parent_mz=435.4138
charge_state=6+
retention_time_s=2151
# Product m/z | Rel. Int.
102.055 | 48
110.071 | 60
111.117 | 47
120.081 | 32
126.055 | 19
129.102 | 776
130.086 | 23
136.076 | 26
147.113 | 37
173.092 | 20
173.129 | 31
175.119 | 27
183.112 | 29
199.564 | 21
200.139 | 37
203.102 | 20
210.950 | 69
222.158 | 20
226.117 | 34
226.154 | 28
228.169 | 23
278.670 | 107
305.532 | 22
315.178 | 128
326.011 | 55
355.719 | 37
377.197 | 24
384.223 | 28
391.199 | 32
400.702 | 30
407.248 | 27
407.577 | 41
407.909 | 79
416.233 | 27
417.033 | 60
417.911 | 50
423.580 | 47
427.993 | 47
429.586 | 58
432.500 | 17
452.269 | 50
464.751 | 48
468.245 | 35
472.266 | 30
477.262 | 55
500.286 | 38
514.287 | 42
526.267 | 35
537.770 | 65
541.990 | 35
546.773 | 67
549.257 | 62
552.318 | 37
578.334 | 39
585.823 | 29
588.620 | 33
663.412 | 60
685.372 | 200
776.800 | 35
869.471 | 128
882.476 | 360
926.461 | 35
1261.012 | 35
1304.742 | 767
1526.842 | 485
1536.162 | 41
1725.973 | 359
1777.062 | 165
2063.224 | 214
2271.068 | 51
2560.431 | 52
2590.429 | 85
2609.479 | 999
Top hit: PKRKAEGDAKGDKAKVKDEPQRR
Assignment confidence: secure, 99%
Next best: none in contention
Mods: none
Elemental formula: C109H191N39O35
Mass error: +1.0 ppm
Bonds covered: 13 of 22
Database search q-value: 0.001
Protein match: Non-histone chromosomal protein HMG-17 (HMGN2, P05204)
Protein's organism: Homo sapiens
Neutral mass: 2606.439 Da
Fragment assignments: 102.055: imm E, 175.119: y1+, 226.154: b2+, 278.670: y4++, 355.719: b6++, 400.702: y6++, 452.269: y11+++, 464.751: y7++, 477.262: b9++, 514.287: y8++, 552.318: y14+++, 578.334: y9++, 685.372: y5+, 882.476: b8+, 1526.842: y13+, 1725.973: y15+

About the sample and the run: Species listed for the study: Homo sapiens and Mus musculus. Digestion: none; peptides measured without protease treatment. Instrument = Q Exactive.